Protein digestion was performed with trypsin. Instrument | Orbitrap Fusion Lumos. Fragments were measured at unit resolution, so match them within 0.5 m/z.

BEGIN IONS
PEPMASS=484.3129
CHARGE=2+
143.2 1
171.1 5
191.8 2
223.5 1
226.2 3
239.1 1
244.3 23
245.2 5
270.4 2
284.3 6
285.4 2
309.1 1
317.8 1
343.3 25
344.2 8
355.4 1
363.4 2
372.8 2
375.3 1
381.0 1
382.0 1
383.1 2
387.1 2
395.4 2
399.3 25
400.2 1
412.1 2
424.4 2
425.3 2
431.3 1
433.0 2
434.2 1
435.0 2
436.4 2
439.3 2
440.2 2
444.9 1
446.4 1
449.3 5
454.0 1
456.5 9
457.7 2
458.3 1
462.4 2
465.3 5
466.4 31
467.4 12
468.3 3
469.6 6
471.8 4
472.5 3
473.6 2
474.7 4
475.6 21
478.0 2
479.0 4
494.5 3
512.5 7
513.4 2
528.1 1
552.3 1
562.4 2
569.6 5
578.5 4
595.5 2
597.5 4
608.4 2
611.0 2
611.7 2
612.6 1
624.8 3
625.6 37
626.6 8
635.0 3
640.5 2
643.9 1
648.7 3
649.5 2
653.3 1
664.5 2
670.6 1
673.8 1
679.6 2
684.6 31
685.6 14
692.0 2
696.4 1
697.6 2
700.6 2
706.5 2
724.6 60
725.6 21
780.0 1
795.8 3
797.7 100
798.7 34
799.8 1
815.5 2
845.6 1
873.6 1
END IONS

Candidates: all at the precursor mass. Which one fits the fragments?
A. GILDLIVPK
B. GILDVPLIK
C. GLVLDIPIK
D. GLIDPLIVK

Choose A, GILDLIVPK. The counts of b and y ions that match are 13 for A, 9 for B, 6 for C and 8 for D.

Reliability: 0.99
Fragment matches: y2-H2O+ (226.2), y2+ (244.3), b3+ (284.3), y3+ (343.3), b4+ (399.3), b4+ M+1 (400.2), y4+ (456.5), parent-H2O++ (475.6), b5-H2O+ (494.5), b5+ (512.5), b5+ M+1 (513.4), y5+ (569.6), a6+ (597.5), b6+ (625.6), b6+ M+1 (626.6), y6+ (684.6), y6+ M+1 (685.6), b7-H2O+ (706.5), b7+ (724.6), b7+ M+1 (725.6), y7+ (797.7), y7+ M+1 (798.7)